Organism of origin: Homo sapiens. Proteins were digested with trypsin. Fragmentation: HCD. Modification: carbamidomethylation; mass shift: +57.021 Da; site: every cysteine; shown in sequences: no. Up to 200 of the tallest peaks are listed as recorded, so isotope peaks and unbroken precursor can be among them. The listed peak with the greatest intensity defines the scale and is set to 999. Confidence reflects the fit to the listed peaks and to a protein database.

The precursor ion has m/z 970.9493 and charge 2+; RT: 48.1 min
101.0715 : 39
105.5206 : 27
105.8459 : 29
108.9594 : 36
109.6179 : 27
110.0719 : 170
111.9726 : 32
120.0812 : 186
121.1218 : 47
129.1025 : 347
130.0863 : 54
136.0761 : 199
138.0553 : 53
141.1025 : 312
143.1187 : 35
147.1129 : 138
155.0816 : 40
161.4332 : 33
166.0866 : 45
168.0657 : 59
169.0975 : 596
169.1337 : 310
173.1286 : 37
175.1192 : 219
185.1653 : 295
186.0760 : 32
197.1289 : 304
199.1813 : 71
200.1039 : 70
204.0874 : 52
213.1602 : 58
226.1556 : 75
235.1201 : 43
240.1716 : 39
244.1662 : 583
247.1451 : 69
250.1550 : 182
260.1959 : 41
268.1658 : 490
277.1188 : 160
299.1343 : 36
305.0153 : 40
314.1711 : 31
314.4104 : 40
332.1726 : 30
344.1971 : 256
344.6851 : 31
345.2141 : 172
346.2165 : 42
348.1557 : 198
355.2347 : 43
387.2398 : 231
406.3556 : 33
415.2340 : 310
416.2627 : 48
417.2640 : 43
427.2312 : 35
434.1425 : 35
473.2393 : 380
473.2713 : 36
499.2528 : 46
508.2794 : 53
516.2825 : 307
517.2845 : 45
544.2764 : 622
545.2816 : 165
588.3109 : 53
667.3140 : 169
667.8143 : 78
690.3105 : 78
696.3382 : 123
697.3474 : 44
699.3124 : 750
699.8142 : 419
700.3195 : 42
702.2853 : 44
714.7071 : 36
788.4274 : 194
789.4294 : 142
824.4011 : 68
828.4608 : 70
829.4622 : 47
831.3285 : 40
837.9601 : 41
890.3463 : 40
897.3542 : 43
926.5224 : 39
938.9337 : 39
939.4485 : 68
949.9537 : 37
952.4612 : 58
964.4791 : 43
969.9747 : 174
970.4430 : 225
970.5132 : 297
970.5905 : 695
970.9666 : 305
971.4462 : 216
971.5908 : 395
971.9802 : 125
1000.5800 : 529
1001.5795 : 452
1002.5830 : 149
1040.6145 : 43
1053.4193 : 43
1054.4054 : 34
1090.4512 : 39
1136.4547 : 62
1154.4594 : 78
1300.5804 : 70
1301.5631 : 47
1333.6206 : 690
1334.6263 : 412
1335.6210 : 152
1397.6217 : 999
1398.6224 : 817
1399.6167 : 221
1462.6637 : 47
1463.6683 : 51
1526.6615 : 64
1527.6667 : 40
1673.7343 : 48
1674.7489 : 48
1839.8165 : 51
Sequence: APVFEPGGSM(+15.99)QQGMYTPK (very strong, 99%)
Modified residues: oxidation on M10
Elemental formula: C85H129N21O27S2
Monoisotopic mass: 1939.8808 Da
Error: +1.7 ppm
Explained intensity: 63%
Protein match: E3 ubiquitin-protein ligase UBR3 (UBR3, Q6ZT12)
Taxon: Homo sapiens
Precursor neutral mass: 1939.884 Da
Stretches of unproven order: A1-P2, G7-M10, G13-M14
Identified fragments: imm(Q) at 101.07, imm(F) at 120.08, y1-18 at 129.10, y1-17 at 130.09, imm(Y) at 136.08, a2 at 141.10, y1 at 147.11, int(PG) at 155.08, b2 at 169.10, int(PV-28) at 169.13, int(PV) at 197.13, y2-18 at 226.16, a3 at 240.17, y2 at 244.17, int(VF) at 247.15, b3-18 at 250.16, b3 at 268.17, int(FE) at 277.12, int(PGGS) at 299.13, int(PVF) at 344.20, y3 at 345.21, y3 13C at 346.22, a4 at 387.24, b4 at 415.23, int(PVFE) at 473.24, y4 at 508.28, a5 at 516.28, a5 13C at 517.28, b5 at 544.28, b5 13C at 545.28, y13-64^2+ at 667.31, y13-64^2+ 13C at 667.81, y13-18^2+ at 690.31, y6 at 696.34, y6 13C at 697.35, y13^2+ at 699.31, y13^2+ 13C at 699.81, y13^2+ 13C2 at 700.32, y7 at 824.40, y8 at 952.46, y12 at 1300.58, y13-64 at 1333.62, y13-64 13C at 1334.63, y13-64 13C2 at 1335.62, y13 at 1397.62, y13 13C at 1398.62, y13 13C2 at 1399.62, y14-64 at 1462.66, y14-64 13C at 1463.67, y14 at 1526.66, y14 13C at 1527.67, y15 at 1673.73, y15 13C at 1674.75